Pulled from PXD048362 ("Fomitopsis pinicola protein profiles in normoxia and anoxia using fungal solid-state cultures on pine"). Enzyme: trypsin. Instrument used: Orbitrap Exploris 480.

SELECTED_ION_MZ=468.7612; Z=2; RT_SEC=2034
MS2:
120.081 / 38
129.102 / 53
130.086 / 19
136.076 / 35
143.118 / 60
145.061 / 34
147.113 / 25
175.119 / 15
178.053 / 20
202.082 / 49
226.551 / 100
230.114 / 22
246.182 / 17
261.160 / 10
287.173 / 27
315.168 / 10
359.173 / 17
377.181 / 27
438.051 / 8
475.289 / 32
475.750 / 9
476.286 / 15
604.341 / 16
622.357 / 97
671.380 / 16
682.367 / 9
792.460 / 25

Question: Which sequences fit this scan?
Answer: SGGIFTQVK (0.99)

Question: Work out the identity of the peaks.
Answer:
immonium F: 120.081
y1-H2O: 129.102
y1-NH3: 130.086
b2: 145.061
y1: 147.113
b3: 202.082
int. TQ: 230.114
y2: 246.182
int. IF: 261.160
a4: 287.173
b4: 315.168
int. FTQ-H2O: 359.173
int. FTQ: 377.181
y4: 475.289
y5-H2O: 604.341
y5: 622.357
y7: 792.460